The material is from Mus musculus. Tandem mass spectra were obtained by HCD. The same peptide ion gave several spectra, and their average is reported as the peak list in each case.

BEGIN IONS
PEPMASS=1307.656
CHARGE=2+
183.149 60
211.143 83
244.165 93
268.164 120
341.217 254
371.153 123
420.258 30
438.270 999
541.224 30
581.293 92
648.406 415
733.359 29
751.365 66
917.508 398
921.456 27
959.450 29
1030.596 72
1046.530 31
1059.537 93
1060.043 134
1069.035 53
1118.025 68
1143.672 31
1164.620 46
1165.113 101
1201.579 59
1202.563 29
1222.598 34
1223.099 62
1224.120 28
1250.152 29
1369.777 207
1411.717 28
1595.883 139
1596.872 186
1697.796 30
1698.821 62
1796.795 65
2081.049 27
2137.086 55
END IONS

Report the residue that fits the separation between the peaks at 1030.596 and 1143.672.
A residue mass of 113.084, that of leucine or isoleucine (L/I), matches the observed gap of 113.076.

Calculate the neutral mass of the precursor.
2613.297 Da, the result of (m/z minus 1.00728) times 2.

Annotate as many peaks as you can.
  244.165 y2 +PK
  341.217 y3 +P
  438.270 y4 +P
  648.406 y6 +PL
  917.508 y9 +PGD
  1030.596 y10 +L
  1143.672 y11 +L
  1369.777 y13 +PE
  1595.883 y15 +PE
  1222.598 y23++
  268.164 b3 +GIP
  1697.796 b16
  420.258 y4-H2O
  921.456 b10-H3PO4
  183.149 int. IP-CO
  211.143 int. IP
  371.153 int. PTGD
  581.293 int. PLPTGD
  1223.099 y23++ isotope
  1596.872 y15 isotope

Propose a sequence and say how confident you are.
GIPLPTGDTS(ph)PEPELLPGDPLPPPK
Confidence: probable, 90%
Close rivals: GIPLPTGDT(ph)SPEPELLPGDPLPPPK - unlikely, 10%

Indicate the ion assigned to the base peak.
Identity of m/z 438.270: y4 - the last 4 residues (PPPK), charge 1+.

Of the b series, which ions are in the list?
b3 and b16.